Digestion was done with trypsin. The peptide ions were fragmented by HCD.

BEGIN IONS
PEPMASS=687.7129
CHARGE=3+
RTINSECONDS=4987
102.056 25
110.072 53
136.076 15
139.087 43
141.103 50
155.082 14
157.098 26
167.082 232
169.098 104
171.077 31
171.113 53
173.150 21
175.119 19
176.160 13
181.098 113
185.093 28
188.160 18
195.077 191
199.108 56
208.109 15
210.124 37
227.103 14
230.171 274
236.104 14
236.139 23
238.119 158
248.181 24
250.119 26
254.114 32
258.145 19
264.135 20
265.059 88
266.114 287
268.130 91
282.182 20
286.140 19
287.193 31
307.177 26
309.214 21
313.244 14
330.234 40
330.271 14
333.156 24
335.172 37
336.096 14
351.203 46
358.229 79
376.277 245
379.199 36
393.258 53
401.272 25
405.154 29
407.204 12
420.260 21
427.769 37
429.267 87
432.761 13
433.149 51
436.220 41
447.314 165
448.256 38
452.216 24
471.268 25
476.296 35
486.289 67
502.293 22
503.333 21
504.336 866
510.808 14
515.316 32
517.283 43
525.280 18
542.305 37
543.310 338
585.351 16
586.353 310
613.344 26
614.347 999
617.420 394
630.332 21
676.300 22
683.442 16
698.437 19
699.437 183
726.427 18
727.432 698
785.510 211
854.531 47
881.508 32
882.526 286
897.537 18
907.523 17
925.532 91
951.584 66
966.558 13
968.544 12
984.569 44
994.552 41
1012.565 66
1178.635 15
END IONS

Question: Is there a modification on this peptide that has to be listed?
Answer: Yes. Present: a TMT 6/10/11-plex tag on the N-terminus, phosphorylation on S12 and a TMT 6/10/11-plex tag on K18.

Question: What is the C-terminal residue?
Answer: K (lysine).

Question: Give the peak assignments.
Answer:
376.277,y1 +K(+229.16)
447.314,y2 +A
504.336,y3 +G
617.420,y4 +L
309.214,y4++
785.510,y6 +PA
393.258,y6++
525.280,y8++ +PS(+79.97)
287.193,b1 +(+229.16)-G
358.229,b2 +A
429.267,b3 +A
486.289,b4 +G
543.310,b5 +G
614.347,b6 +A
727.432,b7 +L
925.532,b9 +PT
1012.565,b10 +S
854.531,y7-H3PO4
427.769,y7-H3PO4++
951.584,y8-H3PO4
476.296,y8-H3PO4++
907.523,b9-H2O
994.552,b10-H2O
1178.635,b12-H3PO4
330.234,a2
401.272,a3
515.316,a5
586.353,a6
699.437,a7
897.537,a9
984.569,a10
141.103,internal PA-CO
157.098,internal SP-CO
167.082,internal SP-H2O
169.098,internal PA
171.113,internal LG
181.098,internal PT-H2O
185.093,internal SP
199.108,internal PT
265.059,internal PS(+79.97)
268.130,internal PTS-H2O
282.182,internal ALP
286.140,internal PTS
336.096,internal S(+79.97)PA
433.149,internal PS(+79.97)PA
230.171,whole tag

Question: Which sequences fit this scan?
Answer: (+229.16)-GAAGGALPTSPS(+79.97)PALGAK(+229.16) (confidence 99%)

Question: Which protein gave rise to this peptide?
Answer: Inactive phospholipase C-like protein 2 (Plcl2, Q8K394), residues 7 to 24.